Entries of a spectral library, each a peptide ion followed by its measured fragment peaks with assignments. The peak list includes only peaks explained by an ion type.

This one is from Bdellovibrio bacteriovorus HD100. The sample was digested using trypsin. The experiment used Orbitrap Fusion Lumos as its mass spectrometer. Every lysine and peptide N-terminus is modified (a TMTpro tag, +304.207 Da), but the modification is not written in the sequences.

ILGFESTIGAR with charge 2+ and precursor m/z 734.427
1. 1050.555; 100 = y_10
2. 418.298; 100 = b_1
3. 937.469; 56 = y_9
4. 604.337; 52 = y_6
5. 305.214; 48 = intact tag
6. 390.304; 45 = a_1
7. 531.381; 41 = b_2
8. 588.402; 39 = b_3
9. 864.516; 28 = b_5
10. 725.421; 24 = p-H2O++
11. 1034.585; 24 = b_7-H2O
12. 1052.590; 23 = b_7
13. 286.150; 21 = y_3-NH3
Reliability: 99%

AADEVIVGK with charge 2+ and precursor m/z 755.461
1. 903.505; 100 = b_6
2. 790.425; 97 = b_5
3. 508.341; 78 = y_2
4. 607.408; 65 = y_3
5. 1002.577; 50 = b_7
6. 691.358; 49 = b_4
7. 376.251; 47 = b_1
8. 720.491; 46 = y_4
9. 451.319; 44 = y_1
10. 562.312; 42 = b_3
11. 305.215; 25 = intact tag
12. 948.609; 24 = y_6
13. 819.562; 17 = y_5
14. 447.287; 15 = b_2
15. 746.456; 13 = p-H2O++
16. 1063.635; 12 = y_7
17. 1059.601; 11 = b_8
18. 348.256; 10 = a_1
19. 663.365; 10 = a_4
Reliability: 99%

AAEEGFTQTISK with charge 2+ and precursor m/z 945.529
1. 538.352; 100 = y_2
2. 376.251; 74 = b_1
3. 576.331; 62 = b_3
4. 752.484; 58 = y_4
5. 451.320; 54 = y_1
6. 651.438; 49 = y_3
7. 909.465; 48 = b_6
8. 705.374; 47 = b_4
9. 1239.627; 42 = b_9
10. 447.289; 41 = b_2
11. 1010.511; 39 = b_7
12. 936.521; 38 = p-H2O++
13. 1185.676; 37 = y_8
14. 880.538; 33 = y_5
15. 1138.579; 33 = b_8
16. 981.586; 32 = y_6
17. 762.394; 29 = b_5
18. 1352.699; 29 = b_10
19. 1514.800; 24 = y_11
20. 305.215; 24 = intact tag
21. 1221.608; 20 = b_9-H2O
22. 1334.693; 20 = b_10-H2O
23. 1314.726; 18 = y_9
24. 348.257; 17 = a_1
25. 1443.768; 14 = y_10
26. 1439.740; 13 = b_11
27. 1120.562; 13 = b_8-H2O
28. 881.465; 12 = a_6
29. 863.516; 11 = y_5-NH3
Reliability: 99%

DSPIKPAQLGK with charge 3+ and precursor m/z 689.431
1. 917.571; 100 = y_6
2. 575.358; 72 = b_5++
3. 508.340; 49 = y_2
4. 420.241; 47 = b_1
5. 621.424; 26 = y_3
6. 305.214; 25 = intact tag
7. 717.407; 23 = b_4
8. 507.272; 22 = b_2
9. 723.433; 20 = b_8++
10. 451.319; 19 = y_1
11. 824.026; 16 = y_10++
12. 749.483; 15 = y_4
13. 730.477; 13 = internal-SPIK
14. 781.013; 12 = y_9++ isotope
15. 675.442; 11 = y_7++
16. 780.509; 11 = y_9++
17. 659.402; 9 = b_7++
18. 297.155; 9 = internal-PAQ
19. 732.462; 8 = y_4-NH3
20. 1149.709; 8 = b_5
21. 820.517; 7 = y_5
22. 479.277; 7 = a_2
Reliability: 99%

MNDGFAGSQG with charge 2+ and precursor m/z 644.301
1. 722.345; 100 = b_4
2. 869.412; 53 = b_5
3. 305.214; 44 = intact tag
4. 841.419; 29 = a_5
5. 665.320; 19 = b_3
6. 940.452; 19 = b_6
7. 204.097; 12 = y_2
8. 436.254; 9 = b_1
9. 550.297; 9 = b_2
10. 997.473; 9 = b_7
Reliability: 99%

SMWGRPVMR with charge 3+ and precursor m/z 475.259
1. 502.280; 100 = y_4
2. 698.376; 79 = y_6-NH3
3. 175.119; 62 = y_1
4. 884.455; 55 = y_7-NH3
5. 523.286; 46 = b_2
6. 392.246; 43 = b_1
7. 159.091; 39 = W immonium
8. 1015.494; 33 = y_8-NH3
9. 461.747; 25 = b_5++
10. 559.809; 20 = b_7++
11. 305.214; 18 = intact tag
12. 485.253; 16 = y_4-NH3
13. 289.132; 13 = y_2-NH3
14. 495.292; 12 = a_2
15. 251.643; 9 = y_4++
16. 709.363; 8 = b_3
17. 905.462; 8 = b_5-NH3
Reliability: 99%